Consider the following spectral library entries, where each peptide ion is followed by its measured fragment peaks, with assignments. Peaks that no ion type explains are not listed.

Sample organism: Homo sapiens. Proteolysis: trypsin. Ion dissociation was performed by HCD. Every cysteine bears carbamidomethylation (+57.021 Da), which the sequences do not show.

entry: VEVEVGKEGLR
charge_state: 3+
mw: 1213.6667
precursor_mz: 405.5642
mz: [175.119, 186.124, 201.124, 211.109, 229.119, 328.191, 345.226, 474.270, 602.359, 659.386, 758.456, 887.497]
intensity: [20, 3, 100, 6, 80, 4, 18, 17, 5, 41, 27, 7]
assignment: ["y1", "internal GK", "a2", "b2-H2O", "b2", "b3", "y3", "y4", "y5", "y6", "y7", "y8"]
Assignment confidence: 99%

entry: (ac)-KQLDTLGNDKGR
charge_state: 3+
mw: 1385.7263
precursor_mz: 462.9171
mz: [171.113, 172.108, 175.119, 229.117, 232.141, 238.131, 242.149, 281.161, 286.641, 295.157, 299.172, 323.666, 330.168, 360.236, 380.211, 430.733, 456.915, 457.241, 475.262, 488.245, 527.281, 535.778, 544.787, 572.282, 589.304, 599.810, 600.301, 608.816, 610.320, 611.305, 628.329, 629.293, 646.326, 759.412, 860.455]
intensity: [19, 6, 11, 5, 14, 7, 4, 4, 11, 10, 8, 33, 7, 27, 18, 23, 12, 87, 24, 18, 7, 7, 46, 6, 28, 14, 21, 18, 14, 26, 28, 19, 100, 17, 9]
assignment: ["b1", "y3-NH3^2+", "y1", "internal LD", "y2", "y4^2+", "internal QL", "b2-H2O", "y5-NH3^2+", "y5^2+", "b2", "y6^2+", "internal LDT", "y3", "y7^2+", "y8^2+", "p-H2O^3+", "p-NH3^3+", "y4", "y9^2+", "b4", "y10-H2O^2+", "y10^2+", "y5-NH3", "y5", "y11-H2O^2+", "y11-NH3^2+", "y11^2+", "b5-H2O", "b5-NH3", "b5", "y6-NH3", "y6", "y7", "y8"]
Assignment confidence: 99%

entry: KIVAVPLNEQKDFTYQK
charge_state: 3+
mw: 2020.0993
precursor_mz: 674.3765
mz: [120.081, 129.103, 130.087, 136.076, 147.113, 225.162, 242.187, 258.146, 270.182, 284.198, 324.230, 325.189, 511.363, 642.305, 686.354, 755.885, 756.383, 805.413, 840.932, 890.458, 947.016, 1057.541, 1300.630, 1510.767]
intensity: [4, 100, 3, 7, 16, 5, 7, 7, 4, 19, 5, 8, 24, 7, 7, 61, 62, 7, 8, 28, 8, 6, 8, 23]
assignment: ["immonium F", "y1-H2O", "y1-NH3", "immonium Y", "y1", "b2-NH3", "b2", "y2-NH3", "internal VAV", "internal IVA", "b3-NH3", "internal PLN", "b5", "y10-NH3^2+", "y5", "y12^2+", "y12^2+ M+1", "y13^2+", "y14^2+", "y15^2+", "y16^2+", "y8", "y10", "y12"]
Assignment confidence: 99%